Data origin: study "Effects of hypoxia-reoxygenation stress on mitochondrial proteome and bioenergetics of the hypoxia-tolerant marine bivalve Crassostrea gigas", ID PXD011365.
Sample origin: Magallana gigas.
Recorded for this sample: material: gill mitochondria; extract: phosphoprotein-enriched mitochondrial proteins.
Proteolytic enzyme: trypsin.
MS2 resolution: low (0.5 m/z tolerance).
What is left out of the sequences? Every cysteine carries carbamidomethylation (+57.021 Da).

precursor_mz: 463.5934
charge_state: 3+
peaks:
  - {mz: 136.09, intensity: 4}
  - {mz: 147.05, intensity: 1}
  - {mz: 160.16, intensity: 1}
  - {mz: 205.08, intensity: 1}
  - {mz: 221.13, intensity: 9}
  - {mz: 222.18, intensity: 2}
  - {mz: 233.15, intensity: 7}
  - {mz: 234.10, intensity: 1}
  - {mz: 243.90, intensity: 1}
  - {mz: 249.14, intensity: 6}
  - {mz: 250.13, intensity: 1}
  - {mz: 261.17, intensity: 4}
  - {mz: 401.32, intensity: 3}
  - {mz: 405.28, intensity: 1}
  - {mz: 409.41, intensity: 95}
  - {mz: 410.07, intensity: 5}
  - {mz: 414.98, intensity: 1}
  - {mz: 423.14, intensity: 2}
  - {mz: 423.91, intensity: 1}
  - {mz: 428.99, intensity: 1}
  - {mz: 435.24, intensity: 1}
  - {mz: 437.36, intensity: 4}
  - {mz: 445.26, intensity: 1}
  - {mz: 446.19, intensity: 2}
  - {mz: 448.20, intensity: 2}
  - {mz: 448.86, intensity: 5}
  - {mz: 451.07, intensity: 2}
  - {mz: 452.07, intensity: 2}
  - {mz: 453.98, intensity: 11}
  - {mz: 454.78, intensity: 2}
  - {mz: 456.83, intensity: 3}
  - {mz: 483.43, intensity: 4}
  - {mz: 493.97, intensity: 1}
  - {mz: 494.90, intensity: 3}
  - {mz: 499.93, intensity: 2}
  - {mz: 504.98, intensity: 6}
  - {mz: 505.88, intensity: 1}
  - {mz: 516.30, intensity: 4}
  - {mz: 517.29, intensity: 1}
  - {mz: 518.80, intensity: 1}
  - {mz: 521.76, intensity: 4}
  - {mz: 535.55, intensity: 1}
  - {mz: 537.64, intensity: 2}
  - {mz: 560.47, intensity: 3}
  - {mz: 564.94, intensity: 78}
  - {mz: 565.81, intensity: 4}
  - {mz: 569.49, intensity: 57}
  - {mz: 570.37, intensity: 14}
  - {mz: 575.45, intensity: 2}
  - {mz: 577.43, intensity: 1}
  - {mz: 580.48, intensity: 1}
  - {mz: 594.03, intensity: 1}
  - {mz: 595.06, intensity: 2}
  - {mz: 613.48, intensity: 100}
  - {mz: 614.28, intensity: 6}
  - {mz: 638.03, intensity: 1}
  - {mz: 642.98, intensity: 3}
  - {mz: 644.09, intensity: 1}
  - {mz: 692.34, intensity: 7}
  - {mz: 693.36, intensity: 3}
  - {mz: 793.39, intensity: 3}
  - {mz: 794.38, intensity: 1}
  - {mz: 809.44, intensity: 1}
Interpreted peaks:
- 401.32: y3 +ILR
- 516.30: y4 +D
- 483.43: y8++
- 564.94: y9++ +Y
- 613.48: y10++ +P
- 409.41: y10+++
- 261.17: b2 +YP
- 437.36: b7++
- 494.90: b8++ +D
- 233.15: a2
- 517.29: y4 iso1
ID: YPYRPPVDILR
Chance of being right: 99%
Modifications: none
Formula: C66H101N17O16
Explained intensity: 60%
Backbone bonds with an ion: 5 of 10
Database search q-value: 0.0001